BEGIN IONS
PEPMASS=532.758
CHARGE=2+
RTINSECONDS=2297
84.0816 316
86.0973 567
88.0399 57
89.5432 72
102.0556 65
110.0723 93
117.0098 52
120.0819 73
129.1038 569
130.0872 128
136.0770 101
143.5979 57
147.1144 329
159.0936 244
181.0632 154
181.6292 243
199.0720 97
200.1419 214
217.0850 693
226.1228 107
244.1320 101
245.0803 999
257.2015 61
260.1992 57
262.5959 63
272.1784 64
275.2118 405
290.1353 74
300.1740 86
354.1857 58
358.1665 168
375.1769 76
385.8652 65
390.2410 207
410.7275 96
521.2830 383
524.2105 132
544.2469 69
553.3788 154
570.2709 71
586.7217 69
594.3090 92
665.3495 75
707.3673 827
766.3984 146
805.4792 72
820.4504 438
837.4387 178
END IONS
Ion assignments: 147.1144: y1 +K | 275.2118: y2 +K | 390.2410: y3 +D | 521.2830: y4 +M | 707.3673: y5 +W | 354.1857: y5(2+) | 820.4504: y6 +L | 410.7275: y6(2+) | 245.0803: b2 +DE | 358.1665: b3 +L | 544.2469: b4 +W | 129.1038: y1-H2O | 130.0872: y1-NH3 | 257.2015: y2-H2O | 88.0399: a1 | 217.0850: a2 | 244.1320: int DK | 272.1784: int LW-CO | 300.1740: int LW | 375.1769: int MDK | 84.0816: K-NH3 immonium | 86.0973: L/I immonium | 102.0556: E immonium | 159.0936: W immonium
Suggested sequence: DELWMDKK (99%)
Elemental formula: C47H73N11O15S; Cleavages seen: 6 of 7; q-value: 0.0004; From protein: (thale cress) hypothetical protein (At5g08320, A0A178UFH3); Protein positions: 34-41; Neutral mass: 1063.501 Da
Probably co-isolated: NLATASNFAR, 2+, precursor 532.78. Ions: 594.3090: y5 | 665.3495: y6 | 766.3984: y7 | 837.4387: y8

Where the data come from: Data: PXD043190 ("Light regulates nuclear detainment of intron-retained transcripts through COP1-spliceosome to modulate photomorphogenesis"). Species sampled: Arabidopsis thaliana. Sample conditions: genotype: DCS3 overexpression (HA tag); treatment: immunoprecipitation bait DCS3 (HA tag). The digest was prepared with trypsin. Fragmentation by HCD; spectra measured on Orbitrap Fusion.